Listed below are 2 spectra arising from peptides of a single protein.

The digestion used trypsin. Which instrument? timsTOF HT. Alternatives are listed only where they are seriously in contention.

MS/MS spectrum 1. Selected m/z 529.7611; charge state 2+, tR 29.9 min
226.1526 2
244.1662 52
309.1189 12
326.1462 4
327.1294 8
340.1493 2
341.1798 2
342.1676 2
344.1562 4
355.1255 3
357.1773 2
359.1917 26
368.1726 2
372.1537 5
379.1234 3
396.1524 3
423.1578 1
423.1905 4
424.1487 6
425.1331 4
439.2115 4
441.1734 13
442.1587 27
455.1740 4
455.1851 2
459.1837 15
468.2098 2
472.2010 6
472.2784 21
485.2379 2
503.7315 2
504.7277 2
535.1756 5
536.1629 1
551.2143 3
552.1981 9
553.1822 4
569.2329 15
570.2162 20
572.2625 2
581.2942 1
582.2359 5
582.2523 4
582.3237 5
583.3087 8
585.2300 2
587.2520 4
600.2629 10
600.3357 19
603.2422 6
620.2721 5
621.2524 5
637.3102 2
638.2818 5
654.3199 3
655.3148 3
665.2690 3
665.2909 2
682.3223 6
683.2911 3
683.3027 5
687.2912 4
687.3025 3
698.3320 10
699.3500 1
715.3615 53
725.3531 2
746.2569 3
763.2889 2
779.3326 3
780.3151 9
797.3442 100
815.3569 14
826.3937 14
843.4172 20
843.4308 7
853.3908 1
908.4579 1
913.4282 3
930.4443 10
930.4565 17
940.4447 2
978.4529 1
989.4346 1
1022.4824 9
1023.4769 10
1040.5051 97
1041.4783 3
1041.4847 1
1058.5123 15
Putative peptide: QSQDQIDPK
Confidence: 0.99
Fragment matches: 244.1662 = y2 | 359.1917 = y3 | 472.2784 = y4 | 600.3357 = y5 | 715.3615 = y6 | 843.4172 = y7 | 930.4565 = y8 | 344.1562 = b3 | 459.1837 = b4 | 587.2520 = b5 | 815.3569 = b7 | 341.1798 = y3-H2O | 342.1676 = y3-NH3 | 582.3237 = y5-H2O | 583.3087 = y5-NH3 | 698.3320 = y6-NH3 | 826.3937 = y7-NH3 | 913.4282 = y8-NH3 | 326.1462 = b3-H2O | 327.1294 = b3-NH3 | 441.1734 = b4-H2O | 442.1587 = b4-NH3 | 569.2329 = b5-H2O | 570.2162 = b5-NH3 | 682.3223 = b6-H2O | 683.3027 = b6-NH3 | 797.3442 = b7-H2O | 1058.5123 = p | 357.1773 = int. DQI | 372.1537 = int. QDQ | 472.2010 = int. DQID | 485.2379 = int. QDQI

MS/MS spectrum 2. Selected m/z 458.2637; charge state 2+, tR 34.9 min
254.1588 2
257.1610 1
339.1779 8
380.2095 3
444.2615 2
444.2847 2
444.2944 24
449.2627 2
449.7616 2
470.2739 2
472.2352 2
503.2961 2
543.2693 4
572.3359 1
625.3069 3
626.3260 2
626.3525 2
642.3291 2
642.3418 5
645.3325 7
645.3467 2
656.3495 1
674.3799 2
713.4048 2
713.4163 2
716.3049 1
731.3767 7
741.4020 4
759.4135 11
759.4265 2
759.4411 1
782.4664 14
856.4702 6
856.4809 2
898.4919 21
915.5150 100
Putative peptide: RPW[Dioxidation]AVVR
Confidence: 0.90
Fragment matches: 444.2944 = y4 | 759.4135 = y6 | 380.2095 = y6²⁺ | 254.1588 = b2 | 472.2352 = b3 | 543.2693 = b4 | 642.3418 = b5 | 741.4020 = b6 | 257.1610 = y2-NH3 | 645.3325 = y5-NH3 | 625.3069 = b5-NH3 | 713.4048 = a6 | 449.2627 = p-H2O²⁺ | 915.5150 = p

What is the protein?
Capsid and scaffold protein (A0A6M4B771, Pseudomonas phage).

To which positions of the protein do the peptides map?
QSQDQIDPK (249-257), RPWAVVR (372-378).

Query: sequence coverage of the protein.
Coverage 4% (16/382 residues).